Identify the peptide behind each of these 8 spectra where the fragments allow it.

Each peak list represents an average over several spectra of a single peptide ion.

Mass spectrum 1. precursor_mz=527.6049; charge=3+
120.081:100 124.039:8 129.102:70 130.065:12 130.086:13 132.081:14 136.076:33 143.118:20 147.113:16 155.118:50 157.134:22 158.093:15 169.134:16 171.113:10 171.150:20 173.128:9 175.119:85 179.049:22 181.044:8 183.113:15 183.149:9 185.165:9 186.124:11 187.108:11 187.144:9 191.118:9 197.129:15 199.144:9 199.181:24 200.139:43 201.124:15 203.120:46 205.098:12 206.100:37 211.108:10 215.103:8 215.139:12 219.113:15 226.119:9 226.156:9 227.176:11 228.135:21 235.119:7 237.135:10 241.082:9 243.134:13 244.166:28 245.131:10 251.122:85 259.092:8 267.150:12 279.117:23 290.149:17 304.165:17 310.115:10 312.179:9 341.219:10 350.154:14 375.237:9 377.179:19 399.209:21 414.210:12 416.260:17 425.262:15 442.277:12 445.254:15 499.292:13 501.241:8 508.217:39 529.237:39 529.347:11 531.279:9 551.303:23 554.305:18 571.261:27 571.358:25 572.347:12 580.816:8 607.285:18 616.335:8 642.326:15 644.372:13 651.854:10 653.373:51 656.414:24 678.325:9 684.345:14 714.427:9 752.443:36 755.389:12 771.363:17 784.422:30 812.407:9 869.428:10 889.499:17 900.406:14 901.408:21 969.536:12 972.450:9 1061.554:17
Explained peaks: y1 (175.119), y2 (312.179), y3 (425.262), y4 (554.305), y5 (653.373), y6 (752.443), y7 (889.499), y7++ (445.254), y9 (1061.554), y9++ (531.279), y10++ (580.816), y11++ (616.335), y12++ (651.854), b2 (279.117), b3 (350.154), y1-NH3 (158.093), a2 (251.122), internal-AVG (228.135), internal-FAA (290.149), internal-GN[Deamidated]H (310.115), Imm-F (120.081)
Shortlist: {"MFAAVGN[Deamidated]HVVELHR": "99%"}
Mods: deamidation on N7
Protein's organism: Escherichia coli

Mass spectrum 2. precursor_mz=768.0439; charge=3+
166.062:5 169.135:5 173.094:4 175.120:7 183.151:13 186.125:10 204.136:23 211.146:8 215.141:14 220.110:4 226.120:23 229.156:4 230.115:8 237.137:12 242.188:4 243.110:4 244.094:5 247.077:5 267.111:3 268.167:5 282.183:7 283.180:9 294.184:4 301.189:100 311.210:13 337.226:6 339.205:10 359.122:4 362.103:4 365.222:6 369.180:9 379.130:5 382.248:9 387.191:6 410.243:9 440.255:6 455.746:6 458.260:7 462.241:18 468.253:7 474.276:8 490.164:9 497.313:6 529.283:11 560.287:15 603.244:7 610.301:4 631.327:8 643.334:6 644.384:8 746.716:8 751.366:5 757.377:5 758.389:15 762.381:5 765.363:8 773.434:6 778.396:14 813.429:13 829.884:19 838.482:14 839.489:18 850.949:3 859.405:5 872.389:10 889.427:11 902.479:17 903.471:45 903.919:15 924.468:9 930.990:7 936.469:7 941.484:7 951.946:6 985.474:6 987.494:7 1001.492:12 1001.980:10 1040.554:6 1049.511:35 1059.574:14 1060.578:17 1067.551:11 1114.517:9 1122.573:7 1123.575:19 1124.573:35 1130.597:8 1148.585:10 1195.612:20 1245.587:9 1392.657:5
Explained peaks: y2 (204.136), y3 (301.189), y5 (497.313), y6 (644.384), y8++ (455.746), y9++ (529.283), y11++ (643.334), b2 (247.077), b3 (362.103), b4 (490.164), b5 (603.244), b7 (859.405), b11 (1245.587), b12 (1392.657), b13++ (765.363), b14++ (829.884), b16++ (951.946), y2-H2O (186.125), y3-H2O (283.180), y4-H2O (382.248), parent-NH3+++ (762.381), internal-PVP (294.184), internal-DDQ (359.122), internal-SALD (387.191)
Shortlist: {"MDDQLKQSALDFHEFPVPGK": "99%"}
Mods: none
Protein's organism: Escherichia coli

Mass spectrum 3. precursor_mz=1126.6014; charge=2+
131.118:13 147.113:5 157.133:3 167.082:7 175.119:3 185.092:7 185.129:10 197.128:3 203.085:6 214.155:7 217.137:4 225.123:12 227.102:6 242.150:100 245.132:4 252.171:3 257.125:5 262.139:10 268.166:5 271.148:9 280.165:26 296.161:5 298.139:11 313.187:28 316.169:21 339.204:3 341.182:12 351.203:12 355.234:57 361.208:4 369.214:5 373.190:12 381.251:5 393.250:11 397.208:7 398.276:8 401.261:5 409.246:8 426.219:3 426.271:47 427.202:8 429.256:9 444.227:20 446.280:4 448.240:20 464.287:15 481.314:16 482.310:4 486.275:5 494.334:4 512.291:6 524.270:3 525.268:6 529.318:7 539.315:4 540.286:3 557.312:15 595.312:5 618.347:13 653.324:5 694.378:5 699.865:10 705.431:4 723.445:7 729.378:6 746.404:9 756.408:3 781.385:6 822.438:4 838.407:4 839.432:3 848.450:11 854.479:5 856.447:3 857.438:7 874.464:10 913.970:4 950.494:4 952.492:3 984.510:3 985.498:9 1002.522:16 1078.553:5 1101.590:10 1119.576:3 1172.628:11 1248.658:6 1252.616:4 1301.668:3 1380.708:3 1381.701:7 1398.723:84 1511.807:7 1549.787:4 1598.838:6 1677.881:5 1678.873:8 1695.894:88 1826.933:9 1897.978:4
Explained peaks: y1 (147.113), y2 (262.139), y3 (361.208), y4 (448.240), y6 (618.347), y7 (746.404), y8 (874.464), y9 (1002.522), y10 (1101.590), y11 (1172.628), y12 (1301.668), y13 (1398.723), y13++ (699.865), y14 (1511.807), y14++ (756.408), y15 (1598.838), y16 (1695.894), y16++ (848.450), y17 (1826.933), y17++ (913.970), y18 (1897.978), b2 (242.150), b3 (355.234), b4 (426.271), b5 (557.312), b8 (854.479), y7-NH3 (729.378), y8-H2O (856.447), y8-NH3 (857.438), y9-H2O (984.510), y9-NH3 (985.498), y13-H2O (1380.708), y13-NH3 (1381.701), y16-H2O (1677.881), y16-NH3 (1678.873), b2-NH3 (225.123), b4-NH3 (409.246), b5-NH3 (540.286), a2 (214.155), a4 (398.276), a5 (529.318), internal-LA-CO (157.133), internal-PS-H2O (167.082), internal-PS (185.092), internal-LA (185.129), internal-AM (203.085), internal-PE (227.102), internal-QQ (257.125), internal-PEA (298.139), internal-QLA (313.187), internal-LAM (316.169), internal-PEAV (397.208), internal-QLAM (444.227), internal-PSLPE (524.270), internal-PEAVQ (525.268), internal-PSLPEA (595.312), internal-PEAVQQ (653.324)
Shortlist: {"LQLAMPSLPEAVQQQGISVDK": "99%"}
Mods: none
Protein's organism: Escherichia coli

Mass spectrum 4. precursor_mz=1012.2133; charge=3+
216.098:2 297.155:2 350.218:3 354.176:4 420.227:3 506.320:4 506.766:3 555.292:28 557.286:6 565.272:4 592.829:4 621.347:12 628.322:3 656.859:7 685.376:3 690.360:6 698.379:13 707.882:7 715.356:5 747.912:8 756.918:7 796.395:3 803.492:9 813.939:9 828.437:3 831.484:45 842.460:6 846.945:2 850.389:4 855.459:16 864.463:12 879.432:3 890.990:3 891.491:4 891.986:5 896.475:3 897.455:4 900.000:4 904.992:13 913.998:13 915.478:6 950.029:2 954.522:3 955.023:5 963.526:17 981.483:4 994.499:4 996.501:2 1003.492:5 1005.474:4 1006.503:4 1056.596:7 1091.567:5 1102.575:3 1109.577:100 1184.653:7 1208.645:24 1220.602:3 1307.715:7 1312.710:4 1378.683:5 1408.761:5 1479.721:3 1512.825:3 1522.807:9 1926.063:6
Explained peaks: y3 (420.227), y4 (557.286), y5 (628.322), y6 (715.356), y7 (828.437), y8 (915.478), y9++ (506.766), y10 (1109.577), y10++ (555.292), y11 (1208.645), y12 (1307.715), y13 (1408.761), y14 (1522.807), y21++ (1102.575), b3 (350.218), b4 (506.320), b5 (621.347), b7 (831.484), b10 (1056.596), b11 (1184.653), b11++ (592.829), b12 (1312.710), b12++ (656.859), b14 (1512.825), b14++ (756.918), b15++ (813.939), b16++ (864.463), b17++ (913.998), b18 (1926.063), b18++ (963.526), y8-H2O (897.455), y10-H2O (1091.567), b13-H2O++ (698.379), b14-H2O++ (747.912), b16-H2O++ (855.459), b17-H2O++ (904.992), b18-H2O++ (954.522), b18-NH3++ (955.023), a7 (803.492), internal-NT (216.098), internal-PGAQ (354.176)
Shortlist: {"LVHRDPLPGAQQTVNTVVPPSLSAHC[Carbamidomethyl]LK": "99%"}
Mods: carbamidomethylation on C26
Protein's organism: Escherichia coli

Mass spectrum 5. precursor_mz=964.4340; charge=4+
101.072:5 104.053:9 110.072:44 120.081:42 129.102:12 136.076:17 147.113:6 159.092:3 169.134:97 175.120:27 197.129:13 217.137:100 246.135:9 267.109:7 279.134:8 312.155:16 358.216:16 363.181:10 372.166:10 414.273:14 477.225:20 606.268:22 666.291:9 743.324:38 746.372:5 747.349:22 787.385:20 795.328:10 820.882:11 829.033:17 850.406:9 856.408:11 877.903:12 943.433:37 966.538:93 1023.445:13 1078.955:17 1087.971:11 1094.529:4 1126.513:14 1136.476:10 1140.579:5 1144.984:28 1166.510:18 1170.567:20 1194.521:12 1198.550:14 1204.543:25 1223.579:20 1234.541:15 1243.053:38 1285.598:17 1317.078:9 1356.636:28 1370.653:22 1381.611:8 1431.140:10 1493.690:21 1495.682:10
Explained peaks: y1 (175.120), y3 (363.181), y4 (477.225), y5 (606.268), y6 (743.324), y6++ (372.166), y7 (856.408), y8 (943.433), y10 (1170.567), y11 (1285.598), y12 (1356.636), y13 (1493.690), y13++ (747.349), y14++ (820.882), y15++ (877.903), y17++ (1023.445), y19++ (1144.984), y20++ (1194.521), y21++ (1243.053), y21+++ (829.033), y30+++ (1166.510), b3 (358.216), b10 (1094.529), b11 (1223.579), b12 (1370.653), y18-NH3++ (1078.955), y19-NH3++ (1136.476), y21-NH3++ (1234.541), a2 (217.137), internal-PV-CO (169.134), internal-PV (197.129), internal-HE (267.109), internal-PVD (312.155), Imm-Q (101.072), Imm-M (104.053), Imm-H (110.072), Imm-F (120.081)
Shortlist: {"LMLAN[Deamidated]GQHEVEFPVDQC[Carbamidomethyl]MNFHADNLSLHENGMR": "99%"}
Mods: deamidation on N5 and carbamidomethylation on C17
Protein's organism: Escherichia coli

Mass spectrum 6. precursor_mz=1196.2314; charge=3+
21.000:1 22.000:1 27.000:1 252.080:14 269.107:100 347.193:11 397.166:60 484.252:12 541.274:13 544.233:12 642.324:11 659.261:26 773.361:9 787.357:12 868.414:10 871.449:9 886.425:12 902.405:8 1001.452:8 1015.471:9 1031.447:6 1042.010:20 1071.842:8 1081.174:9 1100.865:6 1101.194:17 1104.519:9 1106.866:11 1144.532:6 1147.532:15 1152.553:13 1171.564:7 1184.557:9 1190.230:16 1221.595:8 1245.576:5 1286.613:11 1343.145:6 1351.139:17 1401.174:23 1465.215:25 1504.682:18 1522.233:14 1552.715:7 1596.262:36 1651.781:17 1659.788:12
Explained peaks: y3 (347.193), y4 (484.252), y5 (541.274), y6 (642.324), y7 (773.361), y8 (902.405), y9 (1031.447), y10 (1144.532), y12 (1286.613), y14 (1504.682), y18++ (1001.452), y21++ (1171.564), y24++ (1351.139), y27++ (1522.233), y29++ (1659.788), y29+++ (1106.866), y30+++ (1152.553), b2 (269.107), b3 (397.166), b4 (544.233), b5 (659.261), b6 (787.357), b7 (886.425), b8 (1015.471), b10 (1245.576), b14++ (871.449), b17++ (1042.010), b23++ (1343.145), b7-H2O (868.414), parent-H2O+++ (1190.230)
Shortlist: {"MHQFDKVEMVQIVRPEDSMAALEEMTGHAEK": "99%"}
Mods: none
Protein's organism: Escherichia coli

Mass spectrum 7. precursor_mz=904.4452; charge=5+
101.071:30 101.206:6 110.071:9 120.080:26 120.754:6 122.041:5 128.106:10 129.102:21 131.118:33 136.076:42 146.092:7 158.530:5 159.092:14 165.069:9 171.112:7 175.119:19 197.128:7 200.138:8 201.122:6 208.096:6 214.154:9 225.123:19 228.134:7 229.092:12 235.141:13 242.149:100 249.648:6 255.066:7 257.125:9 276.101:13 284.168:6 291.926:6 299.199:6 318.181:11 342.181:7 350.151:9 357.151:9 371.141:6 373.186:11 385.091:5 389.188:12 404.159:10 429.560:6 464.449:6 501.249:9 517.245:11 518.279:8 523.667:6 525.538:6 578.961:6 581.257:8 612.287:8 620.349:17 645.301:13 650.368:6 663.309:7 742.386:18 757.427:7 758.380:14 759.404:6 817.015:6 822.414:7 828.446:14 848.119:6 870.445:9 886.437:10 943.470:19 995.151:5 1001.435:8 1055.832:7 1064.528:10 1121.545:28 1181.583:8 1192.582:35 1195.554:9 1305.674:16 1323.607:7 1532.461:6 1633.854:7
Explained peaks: y1 (175.119), y5 (620.349), y7 (828.446), y8 (943.470), b2 (242.149), b3 (373.186), b4 (501.249), b6 (742.386), b7 (870.445), b29+++ (1192.582), b2-NH3 (225.123), b5-NH3 (612.287), a2 (214.154), internal-NI-CO (200.138), internal-NI (228.134), internal-NN (229.092), internal-QQ (257.125), internal-QM[Oxidation] (276.101), internal-NNI (342.181), internal-QNN (357.151), internal-QM[Oxidation]L (389.188), Imm-Q (101.071), Imm-H (110.071), Imm-F (120.080), Imm-Y (136.076)
Shortlist: {"LQMQQLQQNNIVYFDLDKYDIRSDFAQM[Oxidation]LDAHANFLR": "50%", "LQM[Oxidation]QQLQQNNIVYFDLDKYDIRSDFAQMLDAHANFLR": "40%"}
Protein's organism: Escherichia coli

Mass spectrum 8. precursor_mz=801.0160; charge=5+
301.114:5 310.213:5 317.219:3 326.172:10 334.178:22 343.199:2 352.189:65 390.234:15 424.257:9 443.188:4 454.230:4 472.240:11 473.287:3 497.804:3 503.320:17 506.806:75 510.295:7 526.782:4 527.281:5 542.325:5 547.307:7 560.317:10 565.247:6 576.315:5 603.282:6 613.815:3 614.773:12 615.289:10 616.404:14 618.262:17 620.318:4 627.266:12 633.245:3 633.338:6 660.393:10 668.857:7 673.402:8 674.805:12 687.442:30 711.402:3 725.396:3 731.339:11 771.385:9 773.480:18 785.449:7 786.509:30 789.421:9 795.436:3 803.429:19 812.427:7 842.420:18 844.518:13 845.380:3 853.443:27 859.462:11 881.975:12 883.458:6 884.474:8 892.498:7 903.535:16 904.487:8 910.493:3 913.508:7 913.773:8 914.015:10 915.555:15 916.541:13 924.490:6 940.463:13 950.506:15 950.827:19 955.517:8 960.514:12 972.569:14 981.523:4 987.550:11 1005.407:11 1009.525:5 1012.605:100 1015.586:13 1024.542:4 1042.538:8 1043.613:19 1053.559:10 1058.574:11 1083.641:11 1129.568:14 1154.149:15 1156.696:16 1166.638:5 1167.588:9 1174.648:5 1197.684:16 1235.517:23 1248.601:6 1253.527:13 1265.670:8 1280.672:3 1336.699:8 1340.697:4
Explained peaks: y4 (390.234), y5 (503.320), y6 (616.404), y7 (687.442), y8 (786.509), y9 (915.555), y10 (1012.605), y10++ (506.806), y11 (1083.641), y11++ (542.325), y12 (1197.684), y24++ (1174.648), b4 (343.199), b5 (472.240), b6 (603.282), b7 (731.339), b9 (845.380), b10 (1005.407), b12 (1253.527), y10-H2O++ (497.804), b5-H2O (454.230), b12-H2O (1235.517), internal-PIV (310.213), internal-PEV (326.172), internal-PIVN (424.257), internal-PEVAI (510.295)
Shortlist: {"LTAGEMQGGC[Carbamidomethyl]FTISSIGGLGTTHFAPIVNAPEVAILGVSK": "90%"}
Mods: carbamidomethylation on C10
Protein's organism: Escherichia coli

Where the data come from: Taxonomy: Escherichia coli. The data were collected using HCD fragmentation.